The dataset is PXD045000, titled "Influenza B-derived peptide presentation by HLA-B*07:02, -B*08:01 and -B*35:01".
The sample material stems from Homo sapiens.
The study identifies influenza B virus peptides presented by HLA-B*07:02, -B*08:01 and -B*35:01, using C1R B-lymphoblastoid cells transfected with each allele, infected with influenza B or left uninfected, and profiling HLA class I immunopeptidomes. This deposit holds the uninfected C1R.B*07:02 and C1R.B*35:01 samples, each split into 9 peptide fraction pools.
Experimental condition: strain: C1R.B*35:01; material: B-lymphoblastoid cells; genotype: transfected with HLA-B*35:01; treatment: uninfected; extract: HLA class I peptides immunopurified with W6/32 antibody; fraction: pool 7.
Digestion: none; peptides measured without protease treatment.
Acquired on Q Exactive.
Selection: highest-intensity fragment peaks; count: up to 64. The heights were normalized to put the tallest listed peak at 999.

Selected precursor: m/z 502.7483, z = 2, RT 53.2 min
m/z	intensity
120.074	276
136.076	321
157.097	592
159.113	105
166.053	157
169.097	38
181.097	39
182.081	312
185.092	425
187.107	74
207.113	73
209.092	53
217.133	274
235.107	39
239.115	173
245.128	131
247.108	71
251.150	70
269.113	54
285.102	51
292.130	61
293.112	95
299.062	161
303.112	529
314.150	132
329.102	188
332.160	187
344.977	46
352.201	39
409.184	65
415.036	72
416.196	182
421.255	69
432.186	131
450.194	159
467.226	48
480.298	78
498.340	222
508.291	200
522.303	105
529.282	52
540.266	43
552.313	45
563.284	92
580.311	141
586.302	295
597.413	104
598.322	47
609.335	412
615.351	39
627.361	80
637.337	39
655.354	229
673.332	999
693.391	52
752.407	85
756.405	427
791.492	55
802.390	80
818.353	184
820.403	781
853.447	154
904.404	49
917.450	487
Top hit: SPFSGLLHM[+15.9949] [99%]
Mods: oxidation on M9
Elemental formula: C45H69N11O13S
Precursor error: +2.3 ppm
Intensity explained: 62%
Bonds covered: 8 of 8
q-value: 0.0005
Protein's organism: Homo sapiens
Measured neutral mass: 1003.482 Da
Ion assignments: 166.053: y1+ +M[+15.9949], 303.112: y2+ +H, 416.196: y3+ +L, 529.282: y4+ +L, 586.302: y5+ +G, 673.332: y6+ +S, 820.403: y7+ +F, 917.450: y8+ +P, 185.092: b2+ +SP, 332.160: b3+ +F, 239.115: y2-CH4SO+, 285.102: y2-H2O+, 352.201: y3-CH4SO+, 522.303: y5-CH4SO+, 609.335: y6-CH4SO+, 756.405: y7-CH4SO+, 802.390: y7-H2O+, 314.150: b3-H2O+, 157.097: a2+, 207.113: int(FS-CO), 217.133: int(PF-CO), 235.107: int(FS), 245.128: int(PF), 251.150: int(LH), 292.130: int(FSG), 421.255: int(GLLH), 615.351: int(PFSGLL)